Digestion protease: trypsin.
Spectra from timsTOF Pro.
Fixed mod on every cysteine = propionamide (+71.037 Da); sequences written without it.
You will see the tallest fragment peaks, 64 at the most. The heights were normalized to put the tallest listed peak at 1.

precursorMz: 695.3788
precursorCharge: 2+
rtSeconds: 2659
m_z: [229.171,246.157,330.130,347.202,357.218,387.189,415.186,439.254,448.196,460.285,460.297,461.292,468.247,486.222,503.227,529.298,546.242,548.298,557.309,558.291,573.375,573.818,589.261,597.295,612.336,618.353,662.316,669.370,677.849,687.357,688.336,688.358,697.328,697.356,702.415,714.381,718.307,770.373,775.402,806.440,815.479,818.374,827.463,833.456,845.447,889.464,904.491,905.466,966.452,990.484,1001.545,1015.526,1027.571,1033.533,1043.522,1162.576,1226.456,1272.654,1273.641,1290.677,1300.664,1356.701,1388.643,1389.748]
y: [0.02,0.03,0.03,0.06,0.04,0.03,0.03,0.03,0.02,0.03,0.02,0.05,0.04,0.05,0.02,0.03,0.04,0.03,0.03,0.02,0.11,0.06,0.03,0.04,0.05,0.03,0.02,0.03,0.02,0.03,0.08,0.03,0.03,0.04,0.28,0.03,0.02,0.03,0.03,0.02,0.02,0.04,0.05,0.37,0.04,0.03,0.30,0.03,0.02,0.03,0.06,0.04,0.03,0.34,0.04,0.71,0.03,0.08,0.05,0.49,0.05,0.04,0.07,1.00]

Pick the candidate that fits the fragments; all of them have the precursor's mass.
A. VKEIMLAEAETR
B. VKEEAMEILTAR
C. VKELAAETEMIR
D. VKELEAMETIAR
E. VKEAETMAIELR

Select B (VKEEAMEILTAR).

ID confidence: 99%
Peak assignments: 246.157: y(2), 330.130: internal EEA, 347.202: y(3), 357.218: b(3), 387.189: internal KEE, 460.285: y(4), 468.247: b(4)-H2O, 573.375: y(5), 688.336: b(6), 702.415: y(6), 833.456: y(7), 904.491: y(8), 1015.526: y(9)-H2O, 1033.533: y(9), 1162.576: y(10), 1272.654: y(11)-H2O, 1273.641: y(11)-NH3, 1290.677: y(11), 1389.748: precursor